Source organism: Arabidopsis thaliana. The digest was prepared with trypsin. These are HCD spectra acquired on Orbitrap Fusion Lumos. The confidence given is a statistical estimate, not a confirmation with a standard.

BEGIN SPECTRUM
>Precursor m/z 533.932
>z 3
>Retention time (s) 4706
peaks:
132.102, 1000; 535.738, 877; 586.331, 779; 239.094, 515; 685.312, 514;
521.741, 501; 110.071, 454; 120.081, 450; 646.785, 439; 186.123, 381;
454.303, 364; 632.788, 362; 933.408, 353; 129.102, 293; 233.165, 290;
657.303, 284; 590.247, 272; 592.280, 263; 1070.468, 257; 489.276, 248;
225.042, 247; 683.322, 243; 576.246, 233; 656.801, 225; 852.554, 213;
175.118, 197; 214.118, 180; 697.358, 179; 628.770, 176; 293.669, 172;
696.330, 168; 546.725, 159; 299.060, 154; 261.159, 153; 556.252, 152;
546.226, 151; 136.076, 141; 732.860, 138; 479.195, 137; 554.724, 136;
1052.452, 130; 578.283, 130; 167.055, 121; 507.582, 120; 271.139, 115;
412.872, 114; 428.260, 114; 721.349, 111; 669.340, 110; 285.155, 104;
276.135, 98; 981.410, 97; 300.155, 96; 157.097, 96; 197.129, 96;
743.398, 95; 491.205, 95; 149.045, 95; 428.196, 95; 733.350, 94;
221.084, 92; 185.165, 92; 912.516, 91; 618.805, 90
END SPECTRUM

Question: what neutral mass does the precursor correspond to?
Neutral mass: 1598.774 Da; formula: (m/z − 1.00728) × 3.

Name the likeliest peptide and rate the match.
#1 IFQHEYDHLEGVL 0.99

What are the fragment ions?
110.071 = imm(H); 120.081 = imm(F); 132.102 = y1; 136.076 = imm(Y); 233.165 = a2; 261.159 = b2; 300.155 = internal LEG; 535.738 = b8(2+); 592.280 = b9(2+); 656.801 = b10(2+); 657.303 = b10(2+)+i; 685.312 = b11(2+); 933.408 = b7; 1052.452 = b8-H2O; 1070.468 = b8

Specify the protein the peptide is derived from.
Peptide deformylase 1B, chloroplastic/mitochondrial (PDF1B, Q9FUZ2), residues 210 to 222; the same sequence is also encoded elsewhere (other genes: 2).

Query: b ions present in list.
b2, b7, b8, b9, b10 and b11.

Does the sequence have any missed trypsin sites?
The peptide contains none.